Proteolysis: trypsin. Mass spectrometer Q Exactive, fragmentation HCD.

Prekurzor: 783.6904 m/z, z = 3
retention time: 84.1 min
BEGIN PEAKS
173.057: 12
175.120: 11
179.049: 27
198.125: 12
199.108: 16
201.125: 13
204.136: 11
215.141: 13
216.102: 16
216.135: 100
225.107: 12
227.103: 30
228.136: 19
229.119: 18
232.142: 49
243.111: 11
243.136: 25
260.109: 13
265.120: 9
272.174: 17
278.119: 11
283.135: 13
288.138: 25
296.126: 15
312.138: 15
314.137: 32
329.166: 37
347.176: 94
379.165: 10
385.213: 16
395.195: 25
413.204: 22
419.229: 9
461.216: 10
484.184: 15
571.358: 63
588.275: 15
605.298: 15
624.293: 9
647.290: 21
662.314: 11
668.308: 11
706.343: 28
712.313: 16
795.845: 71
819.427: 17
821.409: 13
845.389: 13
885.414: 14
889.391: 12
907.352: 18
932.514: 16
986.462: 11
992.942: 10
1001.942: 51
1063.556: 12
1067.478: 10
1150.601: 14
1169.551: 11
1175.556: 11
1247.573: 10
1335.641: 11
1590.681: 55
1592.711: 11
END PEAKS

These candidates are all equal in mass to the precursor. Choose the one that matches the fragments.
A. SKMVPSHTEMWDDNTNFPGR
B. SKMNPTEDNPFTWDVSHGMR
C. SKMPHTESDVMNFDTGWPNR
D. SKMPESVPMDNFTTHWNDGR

(D)

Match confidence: 0.99
Fragment assignments:
m/z 173.057: int DG
m/z 175.120: y1
m/z 198.125: b2-H2O
m/z 199.108: b2-NH3
m/z 216.135: b2
m/z 227.103: int PE
m/z 232.142: y2
m/z 296.126: int PES-H2O
m/z 314.137: int PES
m/z 329.166: b3-H2O
m/z 347.176: b3
m/z 413.204: int PESV
m/z 461.216: y4
m/z 624.293: y10++
m/z 647.290: y5
m/z 795.845: y13++
m/z 845.389: y14++
m/z 885.414: y7
m/z 986.462: y8
m/z 992.942: b17-H2O++
m/z 1001.942: b17++
m/z 1067.478: y18++
m/z 1247.573: y10
m/z 1590.681: y13